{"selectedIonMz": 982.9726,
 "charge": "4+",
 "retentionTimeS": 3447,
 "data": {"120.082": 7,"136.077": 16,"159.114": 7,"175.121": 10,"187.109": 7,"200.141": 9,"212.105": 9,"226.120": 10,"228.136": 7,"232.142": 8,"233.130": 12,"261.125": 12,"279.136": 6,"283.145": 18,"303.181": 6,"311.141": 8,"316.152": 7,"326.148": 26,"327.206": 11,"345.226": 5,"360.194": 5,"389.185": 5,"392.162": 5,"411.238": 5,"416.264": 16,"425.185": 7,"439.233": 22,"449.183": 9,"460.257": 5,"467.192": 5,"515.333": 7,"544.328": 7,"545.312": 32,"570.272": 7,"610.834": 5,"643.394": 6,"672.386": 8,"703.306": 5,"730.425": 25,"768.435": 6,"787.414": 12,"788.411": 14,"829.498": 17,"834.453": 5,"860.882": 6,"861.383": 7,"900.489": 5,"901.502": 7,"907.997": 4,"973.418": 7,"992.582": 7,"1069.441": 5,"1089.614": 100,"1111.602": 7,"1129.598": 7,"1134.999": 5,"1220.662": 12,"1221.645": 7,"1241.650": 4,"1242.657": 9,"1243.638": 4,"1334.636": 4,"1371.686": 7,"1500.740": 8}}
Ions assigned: y1 = 175.121, y2 = 232.142, y3 = 345.226, y4 = 416.264, y5 = 515.333, y6 = 643.394, y7 = 730.425, y8 = 829.498, y10 = 1089.614, y10^2 = 545.312, y11 = 1220.662, y11^2 = 610.834, b10-H2O^2 = 570.272, internal-VS-CO = 159.114, internal-VS = 187.109, internal-NL-CO = 200.141, internal-NP = 212.105, internal-PQ = 226.120, internal-NL = 228.136, internal-PY-CO = 233.130, internal-PY = 261.125, internal-PQG = 283.145, internal-YF = 311.141, internal-PNN = 326.148, internal-PYV = 360.194, internal-YFN = 425.185, internal-IPNN = 439.233, F immonium = 120.082, Y immonium = 136.077
Top candidate: (ac)-RYFNPTGAHASGC(cam)IGEDPQGIPNNLMPYVSQVAIGR (0.90)
Modifications: acetylation on the N-terminus and carbamidomethylation on C13
Formula: C171H262N50O53S2
Calculated mass: 3927.8785 Da
Mass error: -4.4 ppm
Share of listed intensity explained: 65%
Bond coverage: 10 of 35
Protein: UDP-glucose 4-epimerase (GALE, Q14376)
Observed mass: 3927.861 Da
Order taken from the database: R1-L25, P27-Y28

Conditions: The analysed material came from Homo sapiens. Frag. method: HCD.